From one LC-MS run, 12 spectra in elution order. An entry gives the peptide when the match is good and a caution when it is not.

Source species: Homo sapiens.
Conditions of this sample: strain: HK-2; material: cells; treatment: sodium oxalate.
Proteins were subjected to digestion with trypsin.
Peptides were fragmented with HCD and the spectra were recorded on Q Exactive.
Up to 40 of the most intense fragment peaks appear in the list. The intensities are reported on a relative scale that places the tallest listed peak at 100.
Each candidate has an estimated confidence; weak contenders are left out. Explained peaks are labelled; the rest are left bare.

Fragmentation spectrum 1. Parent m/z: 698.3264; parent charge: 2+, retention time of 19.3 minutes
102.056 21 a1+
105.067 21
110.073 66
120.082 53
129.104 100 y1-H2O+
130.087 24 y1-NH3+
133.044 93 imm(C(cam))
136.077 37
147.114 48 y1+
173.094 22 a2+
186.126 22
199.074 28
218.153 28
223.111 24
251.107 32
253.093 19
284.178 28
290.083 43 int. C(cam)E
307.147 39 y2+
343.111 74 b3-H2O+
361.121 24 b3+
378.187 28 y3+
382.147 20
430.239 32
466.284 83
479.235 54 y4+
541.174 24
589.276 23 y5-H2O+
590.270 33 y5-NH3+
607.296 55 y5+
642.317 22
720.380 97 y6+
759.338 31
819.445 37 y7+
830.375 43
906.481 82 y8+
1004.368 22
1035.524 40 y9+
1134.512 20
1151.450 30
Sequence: EAC(cam)ESVIQTAC(cam)K
Estimated confidence: 99%
Elemental formula: C55H94N16O22S2
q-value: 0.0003
Termini: one end was not made by the enzyme

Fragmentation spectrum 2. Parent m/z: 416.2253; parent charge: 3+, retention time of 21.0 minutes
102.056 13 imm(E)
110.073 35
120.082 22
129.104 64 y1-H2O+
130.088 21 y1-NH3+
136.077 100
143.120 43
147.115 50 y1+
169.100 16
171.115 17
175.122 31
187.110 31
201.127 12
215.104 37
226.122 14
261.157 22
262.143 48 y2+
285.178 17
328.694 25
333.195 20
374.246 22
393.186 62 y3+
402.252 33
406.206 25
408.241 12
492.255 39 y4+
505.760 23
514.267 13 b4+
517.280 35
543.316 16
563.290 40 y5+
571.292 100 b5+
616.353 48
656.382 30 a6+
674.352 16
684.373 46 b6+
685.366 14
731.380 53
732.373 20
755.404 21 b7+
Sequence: IRDEGLAVMDK
Estimated confidence: 99%
Elemental formula: C52H91N15O18S
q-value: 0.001
Termini: one end was not made by the enzyme

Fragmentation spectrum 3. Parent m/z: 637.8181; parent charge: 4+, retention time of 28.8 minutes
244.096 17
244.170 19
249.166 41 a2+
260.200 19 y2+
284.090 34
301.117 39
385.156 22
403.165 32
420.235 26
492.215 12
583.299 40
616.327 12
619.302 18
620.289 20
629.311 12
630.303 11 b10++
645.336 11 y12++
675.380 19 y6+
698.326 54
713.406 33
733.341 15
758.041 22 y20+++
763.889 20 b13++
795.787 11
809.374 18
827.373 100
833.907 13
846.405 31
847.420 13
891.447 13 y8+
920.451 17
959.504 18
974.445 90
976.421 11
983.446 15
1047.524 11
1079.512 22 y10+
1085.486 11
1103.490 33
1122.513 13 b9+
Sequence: YIQRPDYADHPLGMSESEQALK
Estimated confidence: 90%
Elemental formula: C111H170N30O37S
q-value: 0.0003
Termini: one end was not made by the enzyme

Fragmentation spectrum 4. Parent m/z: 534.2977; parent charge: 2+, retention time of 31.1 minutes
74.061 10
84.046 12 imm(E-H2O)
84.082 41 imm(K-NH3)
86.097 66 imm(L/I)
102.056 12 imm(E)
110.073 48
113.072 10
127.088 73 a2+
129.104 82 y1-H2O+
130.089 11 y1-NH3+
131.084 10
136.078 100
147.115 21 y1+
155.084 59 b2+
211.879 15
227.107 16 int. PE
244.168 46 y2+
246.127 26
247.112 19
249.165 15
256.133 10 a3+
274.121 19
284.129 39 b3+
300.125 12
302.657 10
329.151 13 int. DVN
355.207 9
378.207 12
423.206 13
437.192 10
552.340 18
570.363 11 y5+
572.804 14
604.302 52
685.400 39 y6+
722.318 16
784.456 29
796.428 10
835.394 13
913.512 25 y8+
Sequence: GPEVDVNLPK
Estimated confidence: 99%
Elemental formula: C47H78N12O16
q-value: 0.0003
Termini: one end was not made by the enzyme

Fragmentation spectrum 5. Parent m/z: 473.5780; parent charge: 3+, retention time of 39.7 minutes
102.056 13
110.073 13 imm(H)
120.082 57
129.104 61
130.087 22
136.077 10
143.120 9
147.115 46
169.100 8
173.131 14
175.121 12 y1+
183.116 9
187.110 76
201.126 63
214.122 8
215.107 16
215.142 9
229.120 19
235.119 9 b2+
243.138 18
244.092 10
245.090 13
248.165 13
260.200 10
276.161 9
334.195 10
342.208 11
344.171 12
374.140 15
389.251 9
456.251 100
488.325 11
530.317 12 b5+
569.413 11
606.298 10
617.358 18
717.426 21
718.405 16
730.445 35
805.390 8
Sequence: HPVPVPADWMNR
Estimated confidence: 30%
Other candidates: none of these [70%]

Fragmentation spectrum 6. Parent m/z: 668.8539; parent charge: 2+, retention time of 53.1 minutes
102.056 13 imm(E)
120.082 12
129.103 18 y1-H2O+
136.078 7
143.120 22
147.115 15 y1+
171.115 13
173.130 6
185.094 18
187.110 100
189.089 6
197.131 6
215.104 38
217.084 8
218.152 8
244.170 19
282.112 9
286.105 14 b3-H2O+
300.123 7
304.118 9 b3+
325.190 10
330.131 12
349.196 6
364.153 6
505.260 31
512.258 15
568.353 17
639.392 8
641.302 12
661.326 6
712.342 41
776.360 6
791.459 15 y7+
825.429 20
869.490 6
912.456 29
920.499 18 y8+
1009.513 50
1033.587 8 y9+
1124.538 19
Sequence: SSELESTLETLK
Estimated confidence: 85%
Other candidates: none of these [15%]
Elemental formula: C56H97N13O24
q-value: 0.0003
Termini: one end was not made by the enzyme

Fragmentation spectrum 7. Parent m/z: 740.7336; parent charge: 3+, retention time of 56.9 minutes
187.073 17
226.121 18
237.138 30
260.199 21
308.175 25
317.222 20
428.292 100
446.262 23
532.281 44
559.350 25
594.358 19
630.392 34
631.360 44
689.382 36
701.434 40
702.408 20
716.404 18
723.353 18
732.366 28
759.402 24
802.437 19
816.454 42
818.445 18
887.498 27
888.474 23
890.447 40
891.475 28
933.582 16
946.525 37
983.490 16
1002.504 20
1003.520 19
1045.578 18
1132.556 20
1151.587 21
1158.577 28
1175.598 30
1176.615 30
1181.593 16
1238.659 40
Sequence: unidentified

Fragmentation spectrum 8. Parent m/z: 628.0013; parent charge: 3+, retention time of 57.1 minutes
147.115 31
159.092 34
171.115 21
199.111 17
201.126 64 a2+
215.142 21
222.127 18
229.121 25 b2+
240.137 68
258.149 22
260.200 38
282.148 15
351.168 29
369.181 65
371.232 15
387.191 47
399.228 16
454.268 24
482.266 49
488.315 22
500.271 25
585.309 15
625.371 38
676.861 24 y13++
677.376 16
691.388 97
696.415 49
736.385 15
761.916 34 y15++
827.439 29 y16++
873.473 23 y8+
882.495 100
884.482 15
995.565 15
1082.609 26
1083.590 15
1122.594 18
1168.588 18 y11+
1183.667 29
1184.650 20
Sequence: DLMGLAIGTHGSNIQQAR
Estimated confidence: 60%
Other candidates: none of these [40%]

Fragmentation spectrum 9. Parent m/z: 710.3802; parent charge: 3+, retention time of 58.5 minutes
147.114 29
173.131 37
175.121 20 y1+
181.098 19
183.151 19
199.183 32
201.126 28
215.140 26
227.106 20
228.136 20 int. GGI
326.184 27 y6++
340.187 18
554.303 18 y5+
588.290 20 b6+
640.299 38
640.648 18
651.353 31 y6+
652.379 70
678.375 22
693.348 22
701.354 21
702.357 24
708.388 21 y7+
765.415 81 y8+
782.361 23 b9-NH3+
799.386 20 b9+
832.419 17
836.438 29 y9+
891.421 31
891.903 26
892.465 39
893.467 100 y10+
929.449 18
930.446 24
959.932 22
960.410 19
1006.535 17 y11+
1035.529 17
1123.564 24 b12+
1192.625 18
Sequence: MTGGIQGPGPINIGAGGPPQGPR
Estimated confidence: 90%
Elemental formula: C91H149N29O28S
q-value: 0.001
Termini: one end was not made by the enzyme

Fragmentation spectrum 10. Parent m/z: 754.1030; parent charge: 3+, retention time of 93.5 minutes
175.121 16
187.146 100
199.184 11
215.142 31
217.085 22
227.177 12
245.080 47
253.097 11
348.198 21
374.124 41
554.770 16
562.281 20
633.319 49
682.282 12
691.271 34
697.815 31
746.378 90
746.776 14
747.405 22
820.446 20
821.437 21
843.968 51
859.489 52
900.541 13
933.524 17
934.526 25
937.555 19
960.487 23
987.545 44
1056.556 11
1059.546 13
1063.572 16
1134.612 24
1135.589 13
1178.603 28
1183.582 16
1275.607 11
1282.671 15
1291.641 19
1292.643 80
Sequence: none found

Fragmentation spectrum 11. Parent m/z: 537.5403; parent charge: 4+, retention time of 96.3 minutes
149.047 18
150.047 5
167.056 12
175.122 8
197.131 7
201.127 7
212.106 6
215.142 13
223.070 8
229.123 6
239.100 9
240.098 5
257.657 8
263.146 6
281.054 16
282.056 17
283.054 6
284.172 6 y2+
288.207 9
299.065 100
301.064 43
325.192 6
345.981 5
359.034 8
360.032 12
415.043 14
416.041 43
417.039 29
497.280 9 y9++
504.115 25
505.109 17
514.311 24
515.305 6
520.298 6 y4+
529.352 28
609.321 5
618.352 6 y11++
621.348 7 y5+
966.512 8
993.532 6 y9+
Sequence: DGNNLLDGLELSTAITHVHK
Estimated confidence: 80%
Other candidates: none of these [20%]

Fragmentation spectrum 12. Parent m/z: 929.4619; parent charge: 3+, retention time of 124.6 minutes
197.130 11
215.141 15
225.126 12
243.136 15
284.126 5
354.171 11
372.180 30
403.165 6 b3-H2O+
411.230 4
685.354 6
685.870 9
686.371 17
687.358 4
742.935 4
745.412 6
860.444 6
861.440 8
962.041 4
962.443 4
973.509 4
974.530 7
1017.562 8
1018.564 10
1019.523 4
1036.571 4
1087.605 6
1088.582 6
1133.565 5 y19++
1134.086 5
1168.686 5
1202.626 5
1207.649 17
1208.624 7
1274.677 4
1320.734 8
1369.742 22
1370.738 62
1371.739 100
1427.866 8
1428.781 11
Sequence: EYQVETIVDTLC(cam)TNMLSDKEQLR with an M+1 precursor
Estimated confidence: 35%
Other candidates: EYQVETIVDTLC(cam)TN(deam)MLSDKEQLR [5%]; none of these [60%]
The extra dalton could be deamidation or an isotope peak.